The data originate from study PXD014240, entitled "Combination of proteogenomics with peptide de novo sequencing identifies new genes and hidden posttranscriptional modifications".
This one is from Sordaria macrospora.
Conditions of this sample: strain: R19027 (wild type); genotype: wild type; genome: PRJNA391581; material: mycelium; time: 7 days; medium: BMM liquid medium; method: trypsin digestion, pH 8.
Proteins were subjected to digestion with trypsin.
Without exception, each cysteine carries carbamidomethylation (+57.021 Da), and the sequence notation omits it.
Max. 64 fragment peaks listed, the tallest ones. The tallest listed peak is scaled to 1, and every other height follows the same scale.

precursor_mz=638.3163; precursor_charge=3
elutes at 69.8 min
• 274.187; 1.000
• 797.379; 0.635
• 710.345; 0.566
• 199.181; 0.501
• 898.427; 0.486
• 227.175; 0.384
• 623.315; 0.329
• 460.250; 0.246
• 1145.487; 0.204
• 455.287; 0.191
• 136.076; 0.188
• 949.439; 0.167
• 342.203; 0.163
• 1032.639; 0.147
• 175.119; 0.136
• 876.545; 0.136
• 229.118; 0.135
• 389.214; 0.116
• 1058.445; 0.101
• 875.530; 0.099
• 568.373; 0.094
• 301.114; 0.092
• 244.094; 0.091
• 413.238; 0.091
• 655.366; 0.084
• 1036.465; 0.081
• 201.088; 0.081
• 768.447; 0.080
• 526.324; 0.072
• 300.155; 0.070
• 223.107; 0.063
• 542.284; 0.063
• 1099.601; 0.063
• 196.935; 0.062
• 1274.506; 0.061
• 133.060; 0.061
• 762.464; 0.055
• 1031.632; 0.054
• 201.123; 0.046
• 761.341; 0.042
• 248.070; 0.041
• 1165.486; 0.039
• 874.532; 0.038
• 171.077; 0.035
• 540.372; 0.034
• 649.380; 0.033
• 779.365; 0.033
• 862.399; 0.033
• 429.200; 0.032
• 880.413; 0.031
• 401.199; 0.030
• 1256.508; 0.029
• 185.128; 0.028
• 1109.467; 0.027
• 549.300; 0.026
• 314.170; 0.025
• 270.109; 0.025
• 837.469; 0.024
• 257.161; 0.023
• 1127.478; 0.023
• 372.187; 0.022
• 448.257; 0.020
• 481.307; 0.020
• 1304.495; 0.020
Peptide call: LLLDLAESCTSSYADVR - firm
Calculated monoisotopic mass: 1911.9248 Da
Mass error: +1.2 ppm
Explained intensity: 76%
Measured neutral mass: 1911.927 Da
Order not fixed by the main ion series: L3-D4, A6-E7, S8-C9
Annotation:
* 175.12 = y1
* 274.19 = y2
* 389.21 = y3
* 460.25 = y4
* 623.32 = y5
* 710.35 = y6
* 797.38 = y7
* 898.43 = y8
* 1145.49 = y10
* 227.18 = b2
* 455.29 = b4
* 568.37 = b5
* 768.45 = b7
* 257.16 = y2-NH3
* 372.19 = y3-NH3
* 779.37 = y7-H2O
* 880.41 = y8-H2O
* 1127.48 = y10-H2O
* 837.47 = b8-H2O
* 199.18 = a2
* 540.37 = a5
* 185.13 = internal LA
* 201.09 = internal AE
* 201.12 = internal LD-CO
* 229.12 = internal LD
* 248.07 = internal SC
* 300.16 = internal DLA
* 314.17 = internal LAE
* 342.20 = internal LLD
* 401.20 = internal LAES
* 413.24 = internal LDLA
* 429.20 = internal DLAE
* 136.08 = imm Y